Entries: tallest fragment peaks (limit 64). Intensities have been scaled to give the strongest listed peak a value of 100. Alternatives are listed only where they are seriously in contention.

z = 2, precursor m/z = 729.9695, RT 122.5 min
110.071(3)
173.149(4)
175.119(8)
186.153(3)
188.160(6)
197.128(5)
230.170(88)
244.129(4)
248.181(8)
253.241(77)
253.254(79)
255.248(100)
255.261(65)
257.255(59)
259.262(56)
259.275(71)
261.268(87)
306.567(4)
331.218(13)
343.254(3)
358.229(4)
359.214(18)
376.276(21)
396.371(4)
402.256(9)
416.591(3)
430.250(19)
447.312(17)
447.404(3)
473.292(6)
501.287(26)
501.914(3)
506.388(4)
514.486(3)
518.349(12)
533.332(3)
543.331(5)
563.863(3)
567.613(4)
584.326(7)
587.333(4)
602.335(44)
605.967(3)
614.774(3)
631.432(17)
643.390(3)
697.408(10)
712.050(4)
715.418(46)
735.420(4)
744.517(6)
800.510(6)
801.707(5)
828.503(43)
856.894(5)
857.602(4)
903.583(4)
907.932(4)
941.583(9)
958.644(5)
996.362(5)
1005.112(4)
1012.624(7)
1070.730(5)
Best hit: [TMT6plex]-EAATLIIAAK[TMT6plex]
Posterior probability: 0.99
Precursor error: +1.5 ppm; Matched intensity: 37%; Bond coverage: 9 of 9; Neutral mass: 1457.924 Da; Order not shown by the fragments: none
Labelled peaks: 376.276 y1, 447.312 y2, 518.349 y3, 631.432 y4, 744.517 y5, 857.602 y6, 958.644 y7, 359.214 b1, 430.250 b2, 501.287 b3, 602.335 b4, 715.418 b5, 828.503 b6, 941.583 b7, 1012.624 b8, 584.326 b4-H2O, 697.408 b5-H2O, 331.218 a1, 402.256 a2, 473.292 a3, 800.510 a6, 244.129 internal-AAT, 230.170 cleaved tag

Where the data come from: Sample from Mytilus galloprovincialis. Protein extraction, acetone precipitation, TCEP reduction, iodoacetamide alkylation, trypsin digestion, TMT10plex labelling, multiplexing and pre-fractionation into 8 fractions; LC-ESI-MS/MS on an LTQ Orbitrap Elite. The sample: material: oocytes; multiplexed conditions: seawater control, DMSO 1.5 M, ethylene glycol 1.5 M, each cryoprotectant with flash freezing or monitored slow freezing; fraction: 6. The protease here was trypsin. Instrument | LTQ Orbitrap Elite.